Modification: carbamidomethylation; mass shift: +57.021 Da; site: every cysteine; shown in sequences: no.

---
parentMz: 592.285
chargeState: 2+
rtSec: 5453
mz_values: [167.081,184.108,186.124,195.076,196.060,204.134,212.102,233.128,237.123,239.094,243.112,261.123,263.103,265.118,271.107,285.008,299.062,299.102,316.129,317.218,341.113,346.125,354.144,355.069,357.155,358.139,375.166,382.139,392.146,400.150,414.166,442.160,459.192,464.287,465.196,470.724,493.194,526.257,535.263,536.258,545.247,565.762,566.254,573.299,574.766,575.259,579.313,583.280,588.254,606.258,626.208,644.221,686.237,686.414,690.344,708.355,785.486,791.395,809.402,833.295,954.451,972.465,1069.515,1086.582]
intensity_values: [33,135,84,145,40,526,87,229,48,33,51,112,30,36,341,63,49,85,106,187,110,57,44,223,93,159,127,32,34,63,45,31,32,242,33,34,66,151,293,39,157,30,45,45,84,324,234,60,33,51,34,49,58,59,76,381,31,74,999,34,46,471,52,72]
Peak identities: y2+ (204.134), y3+ (317.218), y4+ (464.287), y5+ (579.313), y6+ (708.355), y7+ (809.402), y8+ (972.465), y9+ (1069.515), y9++ (535.263), b2+ (212.102), b3+ (375.166), y2-H2O+ (186.124), y6-H2O+ (690.344), y7-H2O+ (791.395), y8-H2O+ (954.451), y9-H2O++ (526.257), b2-NH3+ (195.076), b3-H2O+ (357.155), b3-NH3+ (358.139), a2+ (184.108), parent-H2O++ (583.280), int. PY-CO (233.128), int. YT-CO (237.123), int. PY (261.123), int. DF (263.103), int. YT (265.118), int. TED (346.125), int. EDF (392.146), int. TEDF (493.194)
ID: NPYTEDFLGK
Confidence: near certain, 99%
Formula: C54H78N12O18; Share of listed intensity explained: 67%; Source protein: N(4)-bis(aminopropyl)spermidine synthase (bpsA, O67635); Position in protein: 214-223; Organism: Aquifex aeolicus; Neutral mass: 1182.555 Da

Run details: The sample was prepared from Aquifex aeolicus. Sample details: strain: VF5; material: cells; medium: SME mineral medium with thiosulfate under H2/CO2; time: late exponential phase; extract: total protein extract (5% SDS), S-Trap digestion. The protein sample was treated with trypsin for digestion. Spectra were acquired by HCD fragmentation; the instrument was Q Exactive.